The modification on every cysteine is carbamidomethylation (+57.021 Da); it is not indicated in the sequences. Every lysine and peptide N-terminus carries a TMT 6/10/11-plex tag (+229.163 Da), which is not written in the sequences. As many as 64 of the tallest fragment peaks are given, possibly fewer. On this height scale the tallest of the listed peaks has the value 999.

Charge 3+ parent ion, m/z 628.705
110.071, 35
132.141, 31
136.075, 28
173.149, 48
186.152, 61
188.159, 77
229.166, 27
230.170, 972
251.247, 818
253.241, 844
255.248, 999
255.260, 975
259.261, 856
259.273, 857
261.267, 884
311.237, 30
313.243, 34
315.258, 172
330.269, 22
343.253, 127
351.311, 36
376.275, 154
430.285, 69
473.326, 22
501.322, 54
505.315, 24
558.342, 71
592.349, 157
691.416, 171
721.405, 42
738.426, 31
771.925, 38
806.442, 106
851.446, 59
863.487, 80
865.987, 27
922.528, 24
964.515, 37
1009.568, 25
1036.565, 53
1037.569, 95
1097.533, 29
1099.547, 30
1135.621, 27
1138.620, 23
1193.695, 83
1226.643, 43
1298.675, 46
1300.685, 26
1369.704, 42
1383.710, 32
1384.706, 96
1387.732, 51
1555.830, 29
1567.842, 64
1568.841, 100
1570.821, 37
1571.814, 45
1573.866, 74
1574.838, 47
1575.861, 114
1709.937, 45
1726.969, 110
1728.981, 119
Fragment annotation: 376.275 -> y1+ +K; 505.315 -> y2+ +E; 592.349 -> y3+ +S; 691.416 -> y4+ +V; 806.442 -> y5+ +D; 343.253 -> b1+ +I; 430.285 -> b2+ +S; 501.322 -> b3+ +A; 558.342 -> b4+ +G; 721.405 -> b5+ +Y; 1193.695 -> b7+ +KD; 315.258 -> a1+; 473.326 -> a3+; 136.075 -> immonium Y; 230.170 -> intact tag
Best match: ISAGYKDVSEK 0.90
Modified residues: only the fixed ones
Molecular formula: C76[13C]12H145N16[15N]3O25
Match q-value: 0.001
Taxon: Mytilus galloprovincialis
Observed mass: 1883.093 Da

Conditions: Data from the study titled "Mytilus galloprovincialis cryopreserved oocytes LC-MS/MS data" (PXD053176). Taxon: Mytilus galloprovincialis. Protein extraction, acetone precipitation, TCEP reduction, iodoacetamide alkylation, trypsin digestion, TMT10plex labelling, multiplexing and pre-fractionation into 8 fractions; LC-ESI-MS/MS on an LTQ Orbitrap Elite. Proteins were digested with trypsin. The measurements were made on LTQ Orbitrap Elite.